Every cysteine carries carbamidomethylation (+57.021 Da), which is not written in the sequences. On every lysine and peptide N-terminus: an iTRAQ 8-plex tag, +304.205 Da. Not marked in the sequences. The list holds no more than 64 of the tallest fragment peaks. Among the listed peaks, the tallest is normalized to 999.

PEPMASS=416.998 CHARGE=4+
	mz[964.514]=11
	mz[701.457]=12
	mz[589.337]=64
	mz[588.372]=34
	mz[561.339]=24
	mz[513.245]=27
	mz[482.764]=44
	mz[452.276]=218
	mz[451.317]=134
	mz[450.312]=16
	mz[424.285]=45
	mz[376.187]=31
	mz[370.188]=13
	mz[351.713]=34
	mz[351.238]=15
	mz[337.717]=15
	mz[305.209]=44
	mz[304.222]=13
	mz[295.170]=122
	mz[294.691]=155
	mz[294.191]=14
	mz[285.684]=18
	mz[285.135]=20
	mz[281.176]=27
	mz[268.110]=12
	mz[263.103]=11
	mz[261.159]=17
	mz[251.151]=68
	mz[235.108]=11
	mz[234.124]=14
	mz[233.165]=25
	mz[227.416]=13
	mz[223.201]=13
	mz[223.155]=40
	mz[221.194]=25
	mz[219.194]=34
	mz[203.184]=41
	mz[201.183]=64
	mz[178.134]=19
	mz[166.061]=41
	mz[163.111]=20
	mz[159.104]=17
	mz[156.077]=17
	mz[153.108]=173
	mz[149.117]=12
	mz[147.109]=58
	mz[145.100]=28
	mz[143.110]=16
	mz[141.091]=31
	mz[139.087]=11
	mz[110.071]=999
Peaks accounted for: y1 +K 451.317; y2 +H 588.372; y2^2 294.691; y3 +I 701.457; y3^2 351.238; b1 +F 452.276; b2 +H 589.337; b2^2 295.170; b3^2 +L 351.713; b5 +FD 964.514; b5^2 482.764; a1 424.285; a2 561.339; internal HL-CO 223.155; internal LF-CO 233.165; internal FD-CO 235.108; internal HL 251.151; internal LF 261.159; internal FD 263.103; internal LFD 376.187; internal HLFD 513.245; imm(H) 110.071; cleaved tag 305.209
Ranked matches:
1. FHLFDIHK (0.99)
Modified residues: only the fixed ones; Formula: C66[13C]14H121N19[15N]2O17; Explained intensity: 73%; Bonds covered: 6 of 7; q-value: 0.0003; Protein match: Protein O-mannose kinase (POMK, A0A452E8R4); Location: 304-311; Precursor neutral mass: 1663.963 Da; Order not fixed by the main ion series: F4-D5

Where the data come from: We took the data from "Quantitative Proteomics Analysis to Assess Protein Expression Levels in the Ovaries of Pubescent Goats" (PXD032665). The biological source of the sample is Capra hircus. Sample conditions: strain: Anhui white goat; material: ovary; itraq mix: prepubertal and pubertal ovaries. Digested with trypsin. Acquisition instrument: Q Exactive HF.